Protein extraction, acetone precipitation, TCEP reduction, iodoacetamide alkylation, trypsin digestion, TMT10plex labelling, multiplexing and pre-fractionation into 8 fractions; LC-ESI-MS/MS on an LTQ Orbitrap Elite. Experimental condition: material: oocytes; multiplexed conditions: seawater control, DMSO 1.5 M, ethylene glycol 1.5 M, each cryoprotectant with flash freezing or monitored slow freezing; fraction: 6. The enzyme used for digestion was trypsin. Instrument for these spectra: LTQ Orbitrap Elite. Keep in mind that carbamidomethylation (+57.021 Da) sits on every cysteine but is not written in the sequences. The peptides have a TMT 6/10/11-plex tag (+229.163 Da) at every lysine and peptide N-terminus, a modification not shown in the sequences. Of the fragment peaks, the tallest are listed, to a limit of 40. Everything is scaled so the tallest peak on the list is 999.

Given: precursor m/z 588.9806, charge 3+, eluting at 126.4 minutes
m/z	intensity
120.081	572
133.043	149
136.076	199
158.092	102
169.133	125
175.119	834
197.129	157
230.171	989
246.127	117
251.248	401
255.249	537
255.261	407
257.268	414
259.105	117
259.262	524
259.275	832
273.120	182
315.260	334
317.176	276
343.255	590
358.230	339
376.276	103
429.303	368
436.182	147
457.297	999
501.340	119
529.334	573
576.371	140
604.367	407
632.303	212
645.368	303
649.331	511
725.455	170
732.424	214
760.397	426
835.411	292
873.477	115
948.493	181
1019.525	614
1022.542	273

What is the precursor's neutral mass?
It is 1763.920 Da, since (m/z − 1.00728) × 3 gives that value.

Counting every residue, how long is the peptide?
Residues: 14.

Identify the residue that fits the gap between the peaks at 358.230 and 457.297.
The separation is 99.067, consistent with valine (V) at residue mass 99.068.

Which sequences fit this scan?
AGVFQCIDSNGVIR, very high, 99%

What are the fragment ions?
120.081 [Imm-F], 133.043 [Imm-C(cam)], 158.092 [y1-NH3+], 175.119 [y1+], 230.171 [cleaved tag], 259.105 [int(SNG)], 358.230 [b2+], 429.303 [a3+], 457.297 [b3+], 576.371 [a4+], 604.367 [b4+], 645.368 [y6+], 732.424 [b5+], 760.397 [y7+], 873.477 [y8+]

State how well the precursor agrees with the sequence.
+0.5 ppm, based on a calculated m/z of 588.9803.

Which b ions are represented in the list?
b2, b3, b4 and b5.

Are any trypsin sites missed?
No missed sites.

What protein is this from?
Mitochondrial cytochrome c oxidase subunit VIc/VIIs domain-containing protein (MGAL_10B042912, A0A8B6G918), residues 67 to 80.